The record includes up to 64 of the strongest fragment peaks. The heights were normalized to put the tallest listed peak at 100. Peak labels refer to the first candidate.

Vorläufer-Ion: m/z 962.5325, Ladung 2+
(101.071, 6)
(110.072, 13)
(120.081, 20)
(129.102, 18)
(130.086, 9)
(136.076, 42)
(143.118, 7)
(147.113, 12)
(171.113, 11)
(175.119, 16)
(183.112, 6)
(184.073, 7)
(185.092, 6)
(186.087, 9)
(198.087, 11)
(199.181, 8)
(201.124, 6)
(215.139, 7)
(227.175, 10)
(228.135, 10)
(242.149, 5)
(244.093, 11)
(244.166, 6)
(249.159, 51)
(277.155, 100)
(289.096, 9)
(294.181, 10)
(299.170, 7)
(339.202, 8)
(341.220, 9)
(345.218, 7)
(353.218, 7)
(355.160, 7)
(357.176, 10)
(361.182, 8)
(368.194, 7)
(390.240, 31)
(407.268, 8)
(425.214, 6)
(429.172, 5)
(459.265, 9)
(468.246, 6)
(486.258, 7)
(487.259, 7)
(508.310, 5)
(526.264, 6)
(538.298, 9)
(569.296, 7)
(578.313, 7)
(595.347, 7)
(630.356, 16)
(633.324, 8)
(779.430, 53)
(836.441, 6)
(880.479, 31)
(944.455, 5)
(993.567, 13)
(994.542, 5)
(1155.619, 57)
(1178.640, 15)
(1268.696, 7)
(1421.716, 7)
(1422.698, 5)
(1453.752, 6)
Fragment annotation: y(1) +K (147.113) | y(2) +F (294.181) | y(3) +L (407.268) | y(4) +T (508.310) | y(5) +S (595.347) | y(7) +PS (779.430) | y(8) +T (880.479) | y(9) +I (993.567) | y(11) +GQ (1178.640) | y(13) +NE (1421.716) | b(2) +LY (277.155) | b(3) +L (390.240) | y(1)-H2O (129.102) | y(1)-NH3 (130.086) | y(5)-NH3 (578.313) | a(2) (249.159) | internal PS (185.092) | internal GQ (186.087) | internal LL-CO (199.181) | internal IT (215.139) | internal LL (227.175) | internal LN (228.135) | internal QI (242.149) | internal NE (244.093) | internal GQI (299.170) | internal LLN (341.220) | internal LNE (357.176) | internal NEGQ (429.172) | internal PSSTL (486.258) | internal PSSTLF (633.324) | Imm-Q (101.071) | Imm-F (120.081) | Imm-Y (136.076)
Shortlist: {"LYLLNEGQITPSSTLFK": 0.90}
Modifications: none
Formula: C89H142N20O27
Monoisotopic mass: 1923.0353 Da
Precursor error: +7.9 ppm
Intensity explained: 66%
Bonds covered: 12 of 16
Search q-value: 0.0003
Protein: Nucleolar protein 4 (NCU06217, Q7SBA6)
Protein's organism: Neurospora crassa
Observed mass: 1923.050 Da

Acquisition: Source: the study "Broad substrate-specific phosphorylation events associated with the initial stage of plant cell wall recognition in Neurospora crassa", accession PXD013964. Taxon: Neurospora crassa. Sample details: strain: FGSC 2489; genotype: wild type; medium: Vogel's salts, pre-grown on 2% sucrose; treatment: glucomannodextrins; dose: 2 mM; time: 2 minute. For digestion, trypsin was used. Data acquired on Q Exactive.